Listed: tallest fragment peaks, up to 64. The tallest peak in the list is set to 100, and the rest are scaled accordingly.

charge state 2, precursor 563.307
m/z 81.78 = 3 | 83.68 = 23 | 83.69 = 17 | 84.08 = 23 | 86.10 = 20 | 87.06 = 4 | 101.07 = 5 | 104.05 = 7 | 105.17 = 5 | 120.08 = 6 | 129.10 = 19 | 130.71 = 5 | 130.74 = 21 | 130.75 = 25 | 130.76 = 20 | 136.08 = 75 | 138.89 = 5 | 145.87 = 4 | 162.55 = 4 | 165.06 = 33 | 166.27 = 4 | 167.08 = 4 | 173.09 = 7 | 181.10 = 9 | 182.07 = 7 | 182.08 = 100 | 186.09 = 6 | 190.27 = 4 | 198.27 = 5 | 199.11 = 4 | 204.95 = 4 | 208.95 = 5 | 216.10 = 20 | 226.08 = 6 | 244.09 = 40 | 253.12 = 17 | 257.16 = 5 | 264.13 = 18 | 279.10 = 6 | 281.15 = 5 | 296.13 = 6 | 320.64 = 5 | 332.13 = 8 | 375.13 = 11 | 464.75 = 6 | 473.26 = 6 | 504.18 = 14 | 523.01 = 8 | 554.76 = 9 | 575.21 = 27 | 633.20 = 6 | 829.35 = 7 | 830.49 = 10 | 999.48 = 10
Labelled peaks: 182.08 is y(1)+, 296.13 is y(2)+, 257.16 is b(2)+, 830.49 is b(7)+, 279.10 is y(2)-NH3+, 84.08 is immonium K-NH3, 86.10 is immonium L/I, 87.06 is immonium N, 101.07 is immonium Q, 120.08 is immonium F, 136.08 is immonium Y
Sequence: KQKFLGQNY [highly likely, 90%]
Chemical formula: C52H80N14O14; Bonds covered: 3 of 8; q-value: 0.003; Source protein: AMP deaminase 3 (AMPD3, Q01432); Location: 711-719; Protein's organism: Homo sapiens; Order not shown by the fragments: K1-Q2, K3-Q7

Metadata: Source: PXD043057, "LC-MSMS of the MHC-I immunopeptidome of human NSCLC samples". Derived from Homo sapiens. Sample conditions: material: lung tumor tissue; clinical group: non-small cell lung carcinoma; extract: MHC class I immunoprecipitation (W6/32), eluted peptides. Peptides analyzed as is, no protease digest. Instrument for these spectra: orbitrap.